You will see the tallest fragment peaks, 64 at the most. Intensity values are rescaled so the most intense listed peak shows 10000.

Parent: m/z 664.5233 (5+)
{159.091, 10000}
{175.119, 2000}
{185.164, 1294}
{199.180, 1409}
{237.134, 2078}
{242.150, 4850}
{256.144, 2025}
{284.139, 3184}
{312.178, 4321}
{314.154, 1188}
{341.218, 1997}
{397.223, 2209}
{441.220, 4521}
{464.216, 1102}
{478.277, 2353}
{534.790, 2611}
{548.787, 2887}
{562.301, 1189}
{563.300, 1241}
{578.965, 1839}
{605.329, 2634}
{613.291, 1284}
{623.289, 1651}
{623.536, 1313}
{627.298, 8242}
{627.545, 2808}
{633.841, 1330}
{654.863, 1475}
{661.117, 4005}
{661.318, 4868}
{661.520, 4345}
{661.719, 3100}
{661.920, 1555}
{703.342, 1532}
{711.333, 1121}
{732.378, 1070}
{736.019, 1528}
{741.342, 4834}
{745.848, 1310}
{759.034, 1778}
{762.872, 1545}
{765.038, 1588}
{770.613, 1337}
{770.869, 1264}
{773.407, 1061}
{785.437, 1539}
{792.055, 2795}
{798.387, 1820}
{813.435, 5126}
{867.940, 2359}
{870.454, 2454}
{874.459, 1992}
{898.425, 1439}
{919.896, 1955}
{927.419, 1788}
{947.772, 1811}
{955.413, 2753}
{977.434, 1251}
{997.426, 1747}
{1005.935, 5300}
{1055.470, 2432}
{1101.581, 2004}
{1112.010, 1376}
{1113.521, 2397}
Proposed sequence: IQVHPTHPWLVTADDSDH[Carbamidomethyl]VSVWNWEHR (uncertain, 55%) / IQVHPTHPWLVTADD[Carbamidomethyl]SDHVSVWNWEHR (outside chance, 5%) / IQVHPTHPWLVTADDSD[Carbamidomethyl]HVSVWNWEHR (outside chance, 5%) / IQVHPTHPWLVTAD[Carbamidomethyl]DSDHVSVWNWEHR (outside chance, 5%)
Peaks accounted for (top candidate): 159.091 imm(W) | 627.298 y4 | 1005.935 y16++ | 813.435 b7 | 661.318 p-NH3^5 iso1 | 242.150 b2 | 741.342 y5 | 441.220 y3 | 661.520 p-NH3^5 iso2 | 312.178 y2 | 661.117 p-NH3^5 | 284.139 int PW | 661.719 p-NH3^5 iso3 | 548.787 b9++ | 955.413 y15++ | 605.329 b10++ | 1055.470 y17++ | 1113.521 y8 | 478.277 b4 | 397.223 int PWL | 237.134 int VH | 256.144 int PW-CO | 175.119 y1 | 341.218 b3 | 919.896 y14++ | 947.772 y23+++ | 927.419 y6 | 997.426 y16-NH3++ | 765.038 b20+++ | 785.437 a7 | 736.019 b19+++ | 654.863 b11++ | 1112.010 y18++ | 314.154 y4++ | 464.216 y6++ | 732.378 int PTHPWL

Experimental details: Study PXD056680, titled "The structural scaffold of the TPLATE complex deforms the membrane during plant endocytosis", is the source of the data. Sample species: Arabidopsis thaliana. Peptides were produced with trypsin as the protease.